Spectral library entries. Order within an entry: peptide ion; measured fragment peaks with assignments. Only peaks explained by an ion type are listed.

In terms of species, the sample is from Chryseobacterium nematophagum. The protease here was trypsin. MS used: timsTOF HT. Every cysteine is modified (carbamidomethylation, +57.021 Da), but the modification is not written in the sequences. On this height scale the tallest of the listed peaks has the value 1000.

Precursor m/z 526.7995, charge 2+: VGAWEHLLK
953.519|1000 (y8)
639.383|490 (y5)
825.461|464 (y6)
896.498|413 (y7)
1052.593|278 (precursor)
510.342|191 (y4)
793.389|123 (b7)
524.223|90 (internal-AWEH)
680.311|83 (b6)
808.438|81 (y6-NH3)
251.149|64 (internal-HL)
765.398|62 (a7)
373.283|61 (y3)
413.228|54 (y6 2+)
621.373|47 (y5-H2O)
543.262|35 (b5)
652.323|31 (a6)
315.144|28 (internal-GAW)
453.186|27 (internal-WEH)
Conf.: 99%

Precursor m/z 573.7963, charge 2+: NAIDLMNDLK
848.420|1000 (y7)
961.500|447 (y8)
620.307|367 (y5)
733.393|355 (y6)
489.269|189 (y4)
830.397|121 (y7-H2O)
361.116|115 (internal-MND)
474.201|109 (internal-DLMN)
375.223|78 (y3)
414.198|60 (b4)
342.201|48 (internal-IDL)
299.169|38 (b3)
603.281|35 (y5-NH3)
1032.533|33 (y9)
260.197|30 (y2)
360.161|27 (internal-DLM)
246.088|23 (internal-MN)
527.279|22 (b5)
565.275|22 (precursor-NH3 2+)
943.503|21 (y8-H2O)
343.161|17 (internal-NDL)
472.237|16 (y4-NH3)
Conf.: 99%

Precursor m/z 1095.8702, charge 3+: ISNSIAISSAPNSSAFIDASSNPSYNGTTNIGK
1151.571|1000 (y11)
2342.093|632 (y23)
699.405|523 (b7)
926.495|316 (b10-H2O)
944.506|296 (b10)
804.420|195 (y8)
1265.619|187 (y12)
1660.860|176 (b17)
2413.137|167 (y24)
586.319|161 (b6)
3082.457|160 (b31)
1439.681|149 (y14)
515.284|147 (b5)
1547.768|140 (b16)
1846.917|138 (b19)
682.381|137 (b7-NH3)
786.438|130 (b8)
2700.276|119 (y27)
1933.951|114 (b20)
2500.158|109 (y25)
690.377|109 (y7)
873.473|104 (b9)
1352.643|101 (y13)
1294.102|84 (y26 2+)
1162.543|82 (y23-H2O 2+)
681.397|79 (b7-H2O)
431.263|76 (y4)
532.308|74 (y5)
1625.736|72 (y16)
2482.153|71 (b25)
2464.161|71 (b25-H2O)
855.462|70 (b9-H2O)
1510.717|69 (y15)
768.427|68 (b8-H2O)
1400.697|68 (b15)
2135.025|67 (b22)
943.465|64 (y18 2+)
1382.685|57 (b15-H2O)
2737.284|55 (b28-NH3)
1738.828|55 (y17)
497.269|48 (b5-H2O)
1386.163|44 (y28 2+)
2003.983|43 (b21-NH3)
2682.251|42 (y27-H2O)
317.219|41 (y3)
Conf.: 99%